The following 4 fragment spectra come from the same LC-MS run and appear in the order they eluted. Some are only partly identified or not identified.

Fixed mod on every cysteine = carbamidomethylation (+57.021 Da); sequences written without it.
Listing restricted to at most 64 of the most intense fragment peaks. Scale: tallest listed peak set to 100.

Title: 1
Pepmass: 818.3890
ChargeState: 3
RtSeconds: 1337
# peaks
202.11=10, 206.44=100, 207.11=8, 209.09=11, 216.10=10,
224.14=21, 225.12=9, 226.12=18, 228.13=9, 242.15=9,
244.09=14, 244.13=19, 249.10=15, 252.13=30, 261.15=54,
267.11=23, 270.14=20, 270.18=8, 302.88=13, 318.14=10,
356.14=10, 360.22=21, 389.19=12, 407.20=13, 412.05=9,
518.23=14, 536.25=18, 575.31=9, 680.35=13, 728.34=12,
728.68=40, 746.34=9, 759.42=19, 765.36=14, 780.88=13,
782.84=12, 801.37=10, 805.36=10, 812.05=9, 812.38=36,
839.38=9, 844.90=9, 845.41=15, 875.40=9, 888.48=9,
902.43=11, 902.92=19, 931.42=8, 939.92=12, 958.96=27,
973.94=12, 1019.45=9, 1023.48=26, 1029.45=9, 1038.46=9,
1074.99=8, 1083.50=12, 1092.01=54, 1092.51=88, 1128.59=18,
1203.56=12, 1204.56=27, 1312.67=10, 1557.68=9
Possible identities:
  (carb)-VQHELDEAEERADIAESQVNK 60%
  something else 40%
Matched peaks: 261.15 (y2), 360.22 (y3), 575.31 (y5), 888.48 (y8), 680.35 (y12^2), 844.90 (y15^2), 902.43 (y16^2), 958.96 (y17^2), 1023.48 (y18^2), 1092.01 (y19^2), 728.34 (y19^3), 765.36 (b6), 875.40 (b15^2), 939.92 (b16^2), 244.13 (y2-NH3), 1083.50 (y19-NH3^2), 931.42 (b16-NH3^2), 1038.46 (b18-H2O^2), 812.38 (parent-H2O^3), 845.41 (y15^2 isotope), 1092.51 (y19^2 isotope)

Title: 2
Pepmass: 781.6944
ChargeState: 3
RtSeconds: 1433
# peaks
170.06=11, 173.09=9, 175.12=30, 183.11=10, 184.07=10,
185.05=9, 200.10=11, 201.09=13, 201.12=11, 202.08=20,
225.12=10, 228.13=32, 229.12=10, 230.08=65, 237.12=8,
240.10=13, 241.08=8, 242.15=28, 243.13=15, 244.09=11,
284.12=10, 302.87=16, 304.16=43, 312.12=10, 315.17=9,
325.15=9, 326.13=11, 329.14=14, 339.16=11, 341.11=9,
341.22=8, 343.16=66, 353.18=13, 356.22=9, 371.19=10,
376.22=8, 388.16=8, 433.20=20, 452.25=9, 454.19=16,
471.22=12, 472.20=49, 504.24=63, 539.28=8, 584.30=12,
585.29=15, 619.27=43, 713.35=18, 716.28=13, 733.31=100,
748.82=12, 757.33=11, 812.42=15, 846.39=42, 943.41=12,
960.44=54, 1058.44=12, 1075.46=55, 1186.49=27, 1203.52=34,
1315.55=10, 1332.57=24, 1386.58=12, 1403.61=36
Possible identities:
  NDLQLQ(deam)VQAEQDNLNDAEER 50%
  NDLQ(deam)LQVQAEQDNLNDAEER 45%
From protein: Myosin-6 (Myh6, Q02566)
Matched peaks for the leading candidate: 175.12 (y1), 304.16 (y2), 433.20 (y3), 504.24 (y4), 619.27 (y5), 733.31 (y6), 846.39 (y7), 960.44 (y8), 1075.46 (y9), 1203.52 (y10), 1332.57 (y11), 1403.61 (y12), 230.08 (b2), 343.16 (b3), 471.22 (b4), 584.30 (b5), 713.35 (b6), 812.42 (b7), 716.28 (y6-NH3), 943.41 (y8-NH3), 1058.44 (y9-NH3), 1186.49 (y10-NH3), 1315.55 (y11-NH3), 1386.58 (y12-NH3), 757.33 (y13-H2O^2), 325.15 (b3-H2O), 326.13 (b3-NH3), 454.19 (b4-NH3), 202.08 (a2), 315.17 (a3), 173.09 (int AE-CO), 200.10 (int QA), 201.09 (int AE), 201.12 (int DL-CO), 228.13 (int VQ), 229.12 (int DL), 242.15 (int LQ), 243.13 (int LQ(deam)), 244.09 (int QD), 329.14 (int QAE), 371.19 (int QLQ(deam))

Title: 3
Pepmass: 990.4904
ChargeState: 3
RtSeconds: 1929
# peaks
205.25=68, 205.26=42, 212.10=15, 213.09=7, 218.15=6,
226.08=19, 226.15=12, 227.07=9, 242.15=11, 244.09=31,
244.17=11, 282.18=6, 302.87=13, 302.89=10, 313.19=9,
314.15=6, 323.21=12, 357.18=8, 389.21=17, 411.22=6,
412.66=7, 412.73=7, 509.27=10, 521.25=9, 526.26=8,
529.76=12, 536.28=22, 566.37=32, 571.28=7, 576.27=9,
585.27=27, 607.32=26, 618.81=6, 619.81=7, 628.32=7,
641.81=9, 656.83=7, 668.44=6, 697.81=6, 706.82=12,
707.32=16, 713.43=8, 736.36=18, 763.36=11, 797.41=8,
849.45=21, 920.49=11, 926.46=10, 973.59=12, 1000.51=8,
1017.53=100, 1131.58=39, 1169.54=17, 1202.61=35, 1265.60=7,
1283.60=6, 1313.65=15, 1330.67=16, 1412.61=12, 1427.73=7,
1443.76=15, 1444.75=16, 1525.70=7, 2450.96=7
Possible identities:
  ENPN(deam)ANKGTLEDQIIQANPALEAFGNAK selected as M+1 90%
Theoretical neutral mass: 2967.4574 Da; From protein: Myosin-6 (Myh6, Q02566)
Matched peaks: 218.15 (y2), 389.21 (y4), 536.28 (y5), 607.32 (y6), 736.36 (y7), 849.45 (y8), 920.49 (y9), 1017.53 (y10), 509.27 (y10^2), 1131.58 (y11), 1202.61 (y12), 1330.67 (y13), 1443.76 (y14), 244.09 (b2), 1169.54 (b11), 585.27 (b11^2), 706.82 (b13^2), 1525.70 (b14), 763.36 (b14^2), 1000.51 (y10-NH3), 1313.65 (y13-NH3), 656.83 (y13-H2O^2), 226.08 (b2-H2O), 227.07 (b2-NH3), 576.27 (b11-H2O^2), 697.81 (b13-H2O^2), 212.10 (int NP), 213.09 (int PN(deam)), 242.15 (int QI), 282.18 (int PAL), 313.19 (int IQA), 314.15 (int QAN), 357.18 (int DQI), 411.22 (int PALE), 526.26 (int PN(deam)ANK), 707.32 (b13^2 isotope), 1444.75 (y14 isotope)

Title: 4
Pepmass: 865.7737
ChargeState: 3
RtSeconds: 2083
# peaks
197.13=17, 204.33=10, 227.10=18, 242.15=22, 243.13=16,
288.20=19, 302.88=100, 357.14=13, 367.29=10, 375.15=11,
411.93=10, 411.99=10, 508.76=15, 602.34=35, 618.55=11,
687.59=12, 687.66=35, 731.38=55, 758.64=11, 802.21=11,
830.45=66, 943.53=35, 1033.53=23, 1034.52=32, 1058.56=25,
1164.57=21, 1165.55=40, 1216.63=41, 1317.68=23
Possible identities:
  LQ(deam)VEHPVTEMITGTDLVEWQLR 80%
  LQVEHPVTEMITGTDLVEWQLR selected as M+1 10%
From protein: Methylcrotonoyl-CoA carboxylase subunit alpha, mitochondrial (Mccc1, Q99MR8)
Matched peaks for the leading candidate: 288.20 (y2), 602.34 (y4), 731.38 (y5), 830.45 (y6), 943.53 (y7), 1058.56 (y8), 1216.63 (y10), 1317.68 (y11), 243.13 (b2), 1034.52 (b9), 1165.55 (b10), 197.13 (int PV), 242.15 (int QL), 375.15 (int TGTD)

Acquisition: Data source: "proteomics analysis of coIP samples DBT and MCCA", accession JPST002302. The analysed material came from Mus musculus. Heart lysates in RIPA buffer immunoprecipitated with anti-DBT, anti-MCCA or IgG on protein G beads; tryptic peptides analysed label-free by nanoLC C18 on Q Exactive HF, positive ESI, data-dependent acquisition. Sample conditions: treatment: anti-MCCA antibody pull-down. The proteins had been digested by trypsin. The data were collected using HCD fragmentation.